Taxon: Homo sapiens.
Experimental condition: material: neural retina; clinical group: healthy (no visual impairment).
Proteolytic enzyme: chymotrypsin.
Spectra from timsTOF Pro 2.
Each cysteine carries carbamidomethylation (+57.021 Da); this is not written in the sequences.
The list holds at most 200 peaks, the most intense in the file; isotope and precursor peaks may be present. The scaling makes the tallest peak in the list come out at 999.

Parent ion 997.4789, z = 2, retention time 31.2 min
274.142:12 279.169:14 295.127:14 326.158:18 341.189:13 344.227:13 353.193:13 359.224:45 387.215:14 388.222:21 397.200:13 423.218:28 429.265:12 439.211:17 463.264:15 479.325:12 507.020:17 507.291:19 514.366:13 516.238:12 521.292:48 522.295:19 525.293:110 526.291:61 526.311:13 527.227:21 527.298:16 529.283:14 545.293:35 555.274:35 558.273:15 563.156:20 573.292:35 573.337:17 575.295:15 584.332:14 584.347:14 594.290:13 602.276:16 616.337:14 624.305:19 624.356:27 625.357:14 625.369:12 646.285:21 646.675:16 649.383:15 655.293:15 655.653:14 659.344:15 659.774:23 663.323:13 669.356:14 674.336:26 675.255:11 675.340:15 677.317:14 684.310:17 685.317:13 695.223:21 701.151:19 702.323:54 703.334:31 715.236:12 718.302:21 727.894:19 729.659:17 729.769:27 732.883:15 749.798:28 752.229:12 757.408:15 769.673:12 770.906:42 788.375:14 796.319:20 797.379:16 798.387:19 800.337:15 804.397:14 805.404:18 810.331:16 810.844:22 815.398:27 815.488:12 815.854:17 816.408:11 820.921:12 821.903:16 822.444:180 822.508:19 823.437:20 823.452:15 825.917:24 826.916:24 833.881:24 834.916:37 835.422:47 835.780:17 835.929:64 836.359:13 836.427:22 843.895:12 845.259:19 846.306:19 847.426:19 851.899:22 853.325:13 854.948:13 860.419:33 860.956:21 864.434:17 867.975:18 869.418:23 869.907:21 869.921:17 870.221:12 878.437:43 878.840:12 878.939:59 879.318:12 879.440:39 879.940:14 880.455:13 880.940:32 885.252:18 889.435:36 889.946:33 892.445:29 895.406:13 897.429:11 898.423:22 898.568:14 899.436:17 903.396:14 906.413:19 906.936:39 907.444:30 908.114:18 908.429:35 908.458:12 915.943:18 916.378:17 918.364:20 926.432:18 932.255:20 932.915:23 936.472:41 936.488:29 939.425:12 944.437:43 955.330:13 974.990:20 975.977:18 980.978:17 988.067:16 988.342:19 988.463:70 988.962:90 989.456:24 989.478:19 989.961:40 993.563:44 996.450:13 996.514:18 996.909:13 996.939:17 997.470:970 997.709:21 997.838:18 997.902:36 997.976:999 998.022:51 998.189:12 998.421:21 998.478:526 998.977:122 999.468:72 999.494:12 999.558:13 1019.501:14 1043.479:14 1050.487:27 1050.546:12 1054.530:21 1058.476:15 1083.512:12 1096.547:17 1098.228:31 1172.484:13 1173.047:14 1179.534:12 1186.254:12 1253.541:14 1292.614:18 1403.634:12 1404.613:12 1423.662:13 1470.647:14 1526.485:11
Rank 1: SEGLWEIENNPTVKASGY 0.99
Chemical formula: C88H132N22O31; Calculated mass: 1992.9429 Da; Precursor mass error: +0.2 ppm; Share of listed intensity explained: 37%; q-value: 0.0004; Protein's organism: Homo sapiens; Measured neutral mass: 1992.943 Da; Residues whose order the peaks leave open: S1-E2, W5-E6, P11-T12, V13-A15
Fragment annotation: 624.356 -> y6, 822.444 -> y8, 936.472 -> y9, 1050.487 -> y10, 1179.534 -> y11, 1292.614 -> y12, 804.397 -> y14(2+), 860.956 -> y15(2+), 889.435 -> y16(2+), 702.323 -> b6, 815.398 -> b7, 944.437 -> b8, 1058.476 -> b9, 1172.484 -> b10, 834.916 -> b15(2+), 878.437 -> b16(2+), 906.936 -> b17(2+), 805.404 -> y8-17, 1403.634 -> y13-18, 1404.613 -> y13-17, 851.899 -> y15-18(2+), 880.455 -> y16-18(2+), 880.940 -> y16-17(2+), 555.274 -> b5-18, 684.310 -> b6-18, 797.379 -> b7-18, 926.432 -> b8-18, 825.917 -> b15-18(2+), 869.418 -> b16-18(2+), 869.907 -> b16-17(2+), 898.423 -> b17-17(2+), 988.463 -> prec-18(2+), 997.470 -> prec(2+), 584.347 -> internal PTVKAS, 625.357 -> y6+i, 625.369 -> y6+i, 685.317 -> b6-18+i, 703.334 -> b6+i, 816.408 -> b7+i, 823.437 -> y8+i, 823.452 -> y8+i, 835.422 -> b15(2+)+i, 835.929 -> b15(2+)+2i, 836.427 -> b15(2+)+3i, 869.921 -> b16-18(2+)+i, 878.939 -> b16(2+)+i, 879.440 -> b16(2+)+2i, 879.940 -> b16(2+)+3i, 889.946 -> y16(2+)+i, 907.444 -> b17(2+)+i, 988.962 -> prec-18(2+)+i, 989.456 -> prec-18(2+)+2i, 989.478 -> prec-18(2+)+2i, 989.961 -> prec-18(2+)+3i